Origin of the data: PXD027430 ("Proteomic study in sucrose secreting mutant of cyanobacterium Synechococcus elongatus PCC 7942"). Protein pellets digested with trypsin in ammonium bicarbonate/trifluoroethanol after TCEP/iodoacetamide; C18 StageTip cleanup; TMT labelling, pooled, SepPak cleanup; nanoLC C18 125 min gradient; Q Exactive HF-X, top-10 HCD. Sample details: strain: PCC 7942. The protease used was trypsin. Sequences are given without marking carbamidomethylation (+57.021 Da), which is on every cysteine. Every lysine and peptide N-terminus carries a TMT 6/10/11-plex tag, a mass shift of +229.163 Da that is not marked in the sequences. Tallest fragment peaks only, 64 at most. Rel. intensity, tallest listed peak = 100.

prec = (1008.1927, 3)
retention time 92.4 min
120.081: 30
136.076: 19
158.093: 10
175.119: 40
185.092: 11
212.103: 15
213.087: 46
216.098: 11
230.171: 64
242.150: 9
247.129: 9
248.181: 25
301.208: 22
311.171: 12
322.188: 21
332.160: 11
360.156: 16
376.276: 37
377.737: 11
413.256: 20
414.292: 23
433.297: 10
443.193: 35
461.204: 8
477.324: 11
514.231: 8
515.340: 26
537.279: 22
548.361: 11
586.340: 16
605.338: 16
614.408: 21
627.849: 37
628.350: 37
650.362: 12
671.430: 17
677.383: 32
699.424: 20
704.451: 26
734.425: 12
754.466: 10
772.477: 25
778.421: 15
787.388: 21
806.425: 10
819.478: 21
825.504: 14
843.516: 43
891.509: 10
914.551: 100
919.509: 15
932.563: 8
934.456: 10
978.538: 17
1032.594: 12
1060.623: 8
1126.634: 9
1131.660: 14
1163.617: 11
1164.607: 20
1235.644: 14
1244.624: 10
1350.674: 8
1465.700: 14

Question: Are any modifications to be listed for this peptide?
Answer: The answer is no.

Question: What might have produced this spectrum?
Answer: ALTVGTAAPDFTALDDAGQSIQLSQFR 0.99

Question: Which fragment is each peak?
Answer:
immonium F: 120.081
y1-NH3: 158.093
y1: 175.119
cleaved tag: 230.171
b1: 301.208
y2: 322.188
int. PDF: 360.156
b2: 414.292
int. PDFT: 461.204
b3: 515.340
y4: 537.279
b4: 614.408
y5: 650.362
b5: 671.430
b6-H2O: 754.466
b6: 772.477
y6: 778.421
b7-H2O: 825.504
b7: 843.516
y7: 891.509
b8: 914.551
y8: 978.538
b10: 1126.634
y10: 1163.617

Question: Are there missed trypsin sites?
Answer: None.